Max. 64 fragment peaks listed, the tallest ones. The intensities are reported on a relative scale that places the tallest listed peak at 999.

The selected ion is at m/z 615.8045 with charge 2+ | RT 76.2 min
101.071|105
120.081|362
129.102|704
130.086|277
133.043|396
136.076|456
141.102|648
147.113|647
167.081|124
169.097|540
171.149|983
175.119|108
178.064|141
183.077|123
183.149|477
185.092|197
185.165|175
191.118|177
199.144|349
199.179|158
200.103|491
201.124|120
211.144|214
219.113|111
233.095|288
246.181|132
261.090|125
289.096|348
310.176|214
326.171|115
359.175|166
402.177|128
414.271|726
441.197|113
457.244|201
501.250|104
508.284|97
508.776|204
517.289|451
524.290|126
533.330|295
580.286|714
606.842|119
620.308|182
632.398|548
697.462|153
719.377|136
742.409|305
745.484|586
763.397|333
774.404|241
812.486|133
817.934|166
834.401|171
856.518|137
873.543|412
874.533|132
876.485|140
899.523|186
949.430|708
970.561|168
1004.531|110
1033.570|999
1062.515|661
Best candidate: APLDDVYFYK
Conf.: very high
Molecular formula: C60H83N11O17
Monoisotopic mass: 1229.5968 Da
Matched intensity: 35%
Observed mass: 1229.594 Da
Stretches of unproven order: none
Annotation:
101.071|105 n/a
120.081|362 imm. F
129.102|704 y1-H2O
130.086|277 y1-NH3
133.043|396 n/a
136.076|456 imm. Y
141.102|648 a2
147.113|647 y1
167.081|124 n/a
169.097|540 b2
171.149|983 n/a
175.119|108 n/a
178.064|141 n/a
183.077|123 n/a
183.149|477 n/a
185.092|197 n/a
185.165|175 n/a
191.118|177 n/a
199.144|349 n/a
199.179|158 n/a
200.103|491 n/a
201.124|120 n/a
211.144|214 n/a
219.113|111 n/a
233.095|288 n/a
246.181|132 n/a
261.090|125 n/a
289.096|348 n/a
310.176|214 y2
326.171|115 PLD internal
359.175|166 n/a
402.177|128 n/a
414.271|726 n/a
441.197|113 PLDD internal
457.244|201 y3
501.250|104 n/a
508.284|97 n/a
508.776|204 n/a
517.289|451 n/a
524.290|126 n/a
533.330|295 n/a
580.286|714 y9++
606.842|119 n/a
620.308|182 y4
632.398|548 n/a
697.462|153 n/a
719.377|136 y5
742.409|305 n/a
745.484|586 n/a
763.397|333 n/a
774.404|241 n/a
812.486|133 n/a
817.934|166 n/a
834.401|171 y6
856.518|137 n/a
873.543|412 n/a
874.533|132 n/a
876.485|140 n/a
899.523|186 n/a
949.430|708 y7
970.561|168 n/a
1004.531|110 n/a
1033.570|999 n/a
1062.515|661 y8
Further peaks fit a co-eluting peptide: VVC[Carbamidomethyl]QIVSSLVK (2+, m/z 616.36): 199.14 (b2); 246.18 (y2); 359.18 (b3); 533.33 (y5); 632.40 (y6); 745.48 (y7); 873.54 (y8); 1033.57 (y9)

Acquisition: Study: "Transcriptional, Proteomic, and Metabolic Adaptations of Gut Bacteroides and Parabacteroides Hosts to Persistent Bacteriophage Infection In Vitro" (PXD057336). Digestion was done with trypsin. Mass spectrometer: Orbitrap Exploris 480. Fragmentation method: HCD.